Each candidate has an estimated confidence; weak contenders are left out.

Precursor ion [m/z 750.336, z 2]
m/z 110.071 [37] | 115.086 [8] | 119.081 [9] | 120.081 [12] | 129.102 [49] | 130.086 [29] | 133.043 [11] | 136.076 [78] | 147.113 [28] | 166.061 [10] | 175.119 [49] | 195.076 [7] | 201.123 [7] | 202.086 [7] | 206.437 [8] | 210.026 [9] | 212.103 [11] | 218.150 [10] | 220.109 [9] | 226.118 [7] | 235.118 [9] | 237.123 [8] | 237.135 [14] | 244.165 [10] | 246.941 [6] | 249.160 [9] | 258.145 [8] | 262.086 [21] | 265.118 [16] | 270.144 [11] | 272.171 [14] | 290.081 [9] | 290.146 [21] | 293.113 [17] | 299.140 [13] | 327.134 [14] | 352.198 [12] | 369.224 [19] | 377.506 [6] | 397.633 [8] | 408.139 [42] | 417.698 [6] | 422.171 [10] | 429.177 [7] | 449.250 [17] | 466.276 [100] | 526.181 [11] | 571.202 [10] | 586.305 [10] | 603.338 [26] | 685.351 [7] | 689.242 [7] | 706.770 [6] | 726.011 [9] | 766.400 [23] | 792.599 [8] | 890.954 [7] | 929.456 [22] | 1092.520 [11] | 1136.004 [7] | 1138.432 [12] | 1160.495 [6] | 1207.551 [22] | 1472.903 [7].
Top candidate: YEDYYYHPPPR
Conf.: 99%
Formula: C72H90N16O20 | Calculated monoisotopic mass: 1498.6517 Da | Bond coverage: 9 of 10 | Source protein: Heterogeneous nuclear ribonucleoprotein R (HNRNPR, O43390) | Position in protein: 431-441 | Precursor neutral mass: 1498.657 Da | Order taken from the database: Y1-E2
What each peak is:
110.071 imm H
136.076 imm Y
175.119 y1+
235.118 int(HP)
265.118 a2+
272.171 y2+
293.113 b2+
299.140 int(YY-CO)
327.134 int(YY)
352.198 y3-NH3+
369.224 y3+
408.139 b3+
449.250 y4-NH3+
466.276 y4+
571.202 b4+
586.305 y5-NH3+
603.338 y5+
766.400 y6+
929.456 y7+
1092.520 y8+
1207.551 y9+

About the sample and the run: Sample origin: Homo sapiens. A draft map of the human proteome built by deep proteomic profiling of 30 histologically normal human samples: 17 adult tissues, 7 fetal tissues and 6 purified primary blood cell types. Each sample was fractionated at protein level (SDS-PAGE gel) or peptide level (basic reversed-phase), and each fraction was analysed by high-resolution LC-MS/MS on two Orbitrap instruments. Conditions of this sample: clinical group: histologically normal; time: adult; material: testis; extract: SDS-PAGE gel protein fractionation; method: gel fractionation, LTQ Orbitrap Elite; fraction: 11. The peptide ions were fragmented by HCD.